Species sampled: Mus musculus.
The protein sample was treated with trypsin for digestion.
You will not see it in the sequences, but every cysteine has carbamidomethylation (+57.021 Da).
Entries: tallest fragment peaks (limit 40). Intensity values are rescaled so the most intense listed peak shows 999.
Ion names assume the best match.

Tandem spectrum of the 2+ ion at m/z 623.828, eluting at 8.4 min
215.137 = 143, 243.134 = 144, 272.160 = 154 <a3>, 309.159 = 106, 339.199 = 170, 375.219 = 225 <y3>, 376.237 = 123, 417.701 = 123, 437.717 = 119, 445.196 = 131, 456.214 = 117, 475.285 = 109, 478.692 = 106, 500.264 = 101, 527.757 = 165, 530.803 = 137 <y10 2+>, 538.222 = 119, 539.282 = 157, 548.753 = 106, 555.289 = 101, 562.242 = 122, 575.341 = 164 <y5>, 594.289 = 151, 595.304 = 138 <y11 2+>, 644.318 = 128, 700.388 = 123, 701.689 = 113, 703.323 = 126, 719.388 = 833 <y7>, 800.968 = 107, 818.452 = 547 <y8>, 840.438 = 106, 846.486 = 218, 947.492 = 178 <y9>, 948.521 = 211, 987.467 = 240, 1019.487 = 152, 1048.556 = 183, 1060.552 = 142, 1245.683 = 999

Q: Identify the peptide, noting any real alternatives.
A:
#1 GELEVGSTVEVK [almost certain, 99%]

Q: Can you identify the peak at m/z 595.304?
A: m/z 595.304 is identified as y11 2+, representing the last 11 residues (ELEVGSTVEVK), charge 2+.